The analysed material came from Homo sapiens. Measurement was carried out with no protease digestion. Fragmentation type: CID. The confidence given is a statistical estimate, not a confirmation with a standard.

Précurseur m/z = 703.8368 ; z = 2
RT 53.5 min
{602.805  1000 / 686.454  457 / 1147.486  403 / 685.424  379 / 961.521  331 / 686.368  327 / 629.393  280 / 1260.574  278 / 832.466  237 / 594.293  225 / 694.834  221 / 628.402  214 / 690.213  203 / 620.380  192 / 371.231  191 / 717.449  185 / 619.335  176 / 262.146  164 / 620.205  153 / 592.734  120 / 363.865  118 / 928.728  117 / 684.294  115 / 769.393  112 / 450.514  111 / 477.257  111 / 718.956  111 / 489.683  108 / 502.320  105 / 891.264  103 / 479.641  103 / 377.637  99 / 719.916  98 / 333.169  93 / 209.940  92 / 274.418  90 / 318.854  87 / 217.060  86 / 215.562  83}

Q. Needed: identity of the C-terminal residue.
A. Lysine, symbol K.

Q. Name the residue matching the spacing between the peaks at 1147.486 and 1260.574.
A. The interval measures 113.088 and matches leucine or isoleucine (L/I), residue mass 113.084.

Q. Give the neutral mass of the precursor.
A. 1405.659 Da, i.e. (m/z − 1.00728) × 2.

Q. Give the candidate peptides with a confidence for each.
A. SDNEEDSKIELK
Confidence in the match: very strong, 99%
Not ruled out: -

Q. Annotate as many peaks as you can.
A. y4 (502.320) | y6 (717.449) | y7 (832.466) | y8 (961.521) | y10++ (602.805) | b6 (690.213) | b10 (1147.486) | b11 (1260.574) | y3-H2O (371.231) | y10-NH3++ (594.293) | precursor-H2O++ (694.834)

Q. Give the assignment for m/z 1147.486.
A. It is b10 at m/z 1147.486: the first 10 residues (SDNEEDSKIE), charge 1+.

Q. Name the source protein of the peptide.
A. Lamina-associated polypeptide 2, isoforms beta/gamma (TMPO, P42167), residues 184 to 195.

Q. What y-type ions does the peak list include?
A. y4, y6, y7, y8 and y10.

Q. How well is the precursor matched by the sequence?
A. By calculation the m/z is 703.8359, which means an error of +1.3 ppm.